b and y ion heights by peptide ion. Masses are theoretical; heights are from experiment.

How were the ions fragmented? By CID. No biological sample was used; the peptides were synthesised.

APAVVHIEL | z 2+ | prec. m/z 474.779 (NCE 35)
169.097;110 [b(2)] 240.134;80 [b(3)] 261.145;30 [y(2)] 339.203;130 [b(4)] 344.711;20 [b(7)++] 374.229;180 [y(3)]
390.734;40 [y(7)++] 409.232;689 [b(8)++] 438.271;50 [b(5)] 439.261;999 [y(8)++] 511.287;80 [y(4)] 575.330;90 [b(6)]
610.356;270 [y(5)] 688.414;150 [b(7)] 709.424;130 [y(6)] 780.461;350 [y(7)] 817.457;140 [b(8)] 877.514;20 [y(8)]

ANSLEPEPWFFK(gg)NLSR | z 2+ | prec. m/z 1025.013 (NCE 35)
375.235;10 [y(3)] 489.278;60 [y(4)] 515.246;60 [b(5)] 654.846;220 [y(9)++] 731.416;90 [y(5)] 741.341;40 [b(7)]
767.894;430 [y(11)++] 832.415;30 [y(12)++] 878.484;140 [y(6)] 888.957;20 [y(13)++] 932.473;90 [y(14)++] 989.495;20 [y(15)++]
1171.542;30 [b(10)] 1211.632;20 [y(8)] 1308.685;480 [y(9)] 1318.610;10 [b(11)] 1437.727;30 [y(10)] 1534.780;999 [y(11)]
1560.748;40 [b(12)] 1663.823;80 [y(12)] 1787.875;10 [b(14)] 1874.907;10 [b(15)]

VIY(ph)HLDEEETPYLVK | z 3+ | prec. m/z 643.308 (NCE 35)
213.160;60 [b(2)] 246.181;40 [y(2)] 310.194;80 [y(5)++] 353.670;10 [b(5)++] 359.265;60 [y(3)] 360.718;70 [y(6)++]
411.183;130 [b(6)++] 425.239;110 [y(7)++] 456.189;40 [b(3)] 475.705;250 [b(7)++] 489.761;70 [y(8)++] 522.329;70 [y(4)]
540.226;559 [b(8)++] 554.282;60 [y(9)++] 593.248;260 [b(4)] 604.747;430 [b(9)++] 611.796;230 [y(10)++] 619.381;989 [y(5)]
655.271;260 [b(10)++] 668.338;40 [y(11)++] 703.797;40 [b(11)++] 706.332;80 [b(5)] 720.429;500 [y(6)] 736.867;40 [y(12)++]
785.329;120 [b(12)++] 821.359;180 [b(6)] 841.871;130 [b(13)++] 849.472;999 [y(7)] 858.382;969 [y(13)++] 891.405;150 [b(14)++]
914.924;190 [y(14)++] 950.402;180 [b(7)] 978.514;100 [y(8)] 1079.444;130 [b(8)] 1107.557;30 [y(9)] 1208.487;50 [b(9)]
1222.584;10 [y(10)] 1309.535;20 [b(10)]

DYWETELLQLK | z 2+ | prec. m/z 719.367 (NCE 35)
260.197;190 [y(2)] 279.098;110 [b(2)] 372.237;20 [y(6)++] 388.255;599 [y(3)] 465.177;240 [b(3)] 501.340;749 [y(4)]
580.322;999 [y(9)++] 594.219;300 [b(4)] 614.424;460 [y(5)] 661.853;30 [y(10)++] 695.267;180 [b(5)] 743.466;380 [y(6)]
824.310;220 [b(6)] 844.514;869 [y(7)] 937.394;619 [b(7)] 973.556;729 [y(8)] 1050.478;969 [b(8)] 1159.636;410 [y(9)]
1178.536;270 [b(9)] 1291.620;310 [b(10)]